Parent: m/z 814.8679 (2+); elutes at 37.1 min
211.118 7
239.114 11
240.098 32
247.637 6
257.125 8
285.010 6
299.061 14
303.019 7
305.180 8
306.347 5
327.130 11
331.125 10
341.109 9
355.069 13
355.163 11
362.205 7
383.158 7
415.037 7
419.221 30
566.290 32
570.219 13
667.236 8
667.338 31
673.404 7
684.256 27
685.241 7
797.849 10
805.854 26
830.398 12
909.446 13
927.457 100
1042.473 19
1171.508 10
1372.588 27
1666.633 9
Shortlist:
- QQSNEDPYTFGGGTK (99%)
Molecular formula: C69H101N19O27
Bond coverage: 10 of 14
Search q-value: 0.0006
Neutral mass: 1627.721 Da
Peptide ends: one end was not made by the enzyme
Order not fixed by the main ion series: S3-N4, G13-K15
Matched peaks:
305.180 y3
362.205 y4
419.221 y5
566.290 y6
667.338 y7
830.398 y8
927.457 y9
1042.473 y10
1171.508 y11
1372.588 y13
257.125 b2
909.446 y9-H2O
239.114 b2-H2O
240.098 b2-NH3
327.130 b3-NH3
570.219 b5-NH3
684.256 b6-H2O
685.241 b6-NH3
805.854 parent-H2O(2+)
331.125 int. SNE

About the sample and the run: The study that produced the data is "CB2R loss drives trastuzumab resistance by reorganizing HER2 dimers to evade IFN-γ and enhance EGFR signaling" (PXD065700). Source organism: Homo sapiens. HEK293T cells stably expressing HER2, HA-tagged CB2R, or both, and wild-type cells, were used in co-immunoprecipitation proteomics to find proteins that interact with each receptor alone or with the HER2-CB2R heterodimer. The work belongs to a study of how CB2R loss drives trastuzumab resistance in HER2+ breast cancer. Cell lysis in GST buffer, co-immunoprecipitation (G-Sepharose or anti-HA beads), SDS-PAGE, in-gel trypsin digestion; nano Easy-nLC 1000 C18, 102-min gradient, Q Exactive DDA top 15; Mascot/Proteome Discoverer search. Experimental condition: strain: HEK293T; material: cells; genotype: HA-CB2R overexpression. Digestion: trypsin. Instrument: Q Exactive; fragmentation: HCD.